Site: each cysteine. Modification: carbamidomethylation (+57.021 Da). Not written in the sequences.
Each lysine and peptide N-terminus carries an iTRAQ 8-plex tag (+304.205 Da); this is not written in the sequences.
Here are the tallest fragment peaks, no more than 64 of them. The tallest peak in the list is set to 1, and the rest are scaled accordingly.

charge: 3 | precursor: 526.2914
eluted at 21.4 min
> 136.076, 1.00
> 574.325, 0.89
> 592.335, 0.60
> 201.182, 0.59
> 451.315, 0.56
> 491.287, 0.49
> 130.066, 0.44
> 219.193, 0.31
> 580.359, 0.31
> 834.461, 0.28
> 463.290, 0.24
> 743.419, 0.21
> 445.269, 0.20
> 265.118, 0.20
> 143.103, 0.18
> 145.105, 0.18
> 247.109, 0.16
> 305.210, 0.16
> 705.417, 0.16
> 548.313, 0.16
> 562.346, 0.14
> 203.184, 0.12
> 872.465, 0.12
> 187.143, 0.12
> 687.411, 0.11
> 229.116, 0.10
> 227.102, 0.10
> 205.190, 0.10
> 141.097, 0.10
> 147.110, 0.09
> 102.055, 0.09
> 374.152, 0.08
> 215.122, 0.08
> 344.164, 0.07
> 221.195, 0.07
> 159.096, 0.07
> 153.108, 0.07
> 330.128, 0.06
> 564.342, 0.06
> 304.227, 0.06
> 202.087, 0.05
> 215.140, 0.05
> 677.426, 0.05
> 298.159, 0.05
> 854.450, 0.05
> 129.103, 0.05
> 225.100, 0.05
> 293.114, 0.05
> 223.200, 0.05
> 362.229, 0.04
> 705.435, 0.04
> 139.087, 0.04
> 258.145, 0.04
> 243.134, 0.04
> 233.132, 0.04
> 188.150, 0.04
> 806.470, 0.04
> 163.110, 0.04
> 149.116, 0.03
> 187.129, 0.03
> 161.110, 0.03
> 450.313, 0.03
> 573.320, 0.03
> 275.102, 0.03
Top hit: WTIEYEK, 70%; alternatively WTLEYEK, 30%
These differ only by I and L, which have the same mass.
Peak identities for the first candidate:
ion	m/z
Imm-E	102.055
Imm-Y	136.076
internal TI-CO	187.143
internal TI-CO iso1	188.150
internal TI	215.140
internal IE	243.134
internal EY-CO	265.118
internal EY-H2O	275.102
internal EY	293.114
whole tag	305.210
y1	451.315
a1	463.290
b1	491.287
y2-H2O	562.346
a2	564.342
b2-H2O	574.325
y2	580.359
b2	592.335
a3	677.426
b3-H2O	687.411
b3	705.417
y3	743.419
a4	806.470
b4	834.461
y4-H2O	854.450
y4	872.465

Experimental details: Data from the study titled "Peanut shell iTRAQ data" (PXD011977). Source species: Arachis hypogaea. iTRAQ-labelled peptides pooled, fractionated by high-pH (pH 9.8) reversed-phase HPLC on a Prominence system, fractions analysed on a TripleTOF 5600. Sample details: run type: fraction series; material: shell; extract: high-pH reversed-phase peptide fraction; itraq channels: mixed treatment conditions. Digestion: trypsin. These spectra were measured on TripleTOF 5600.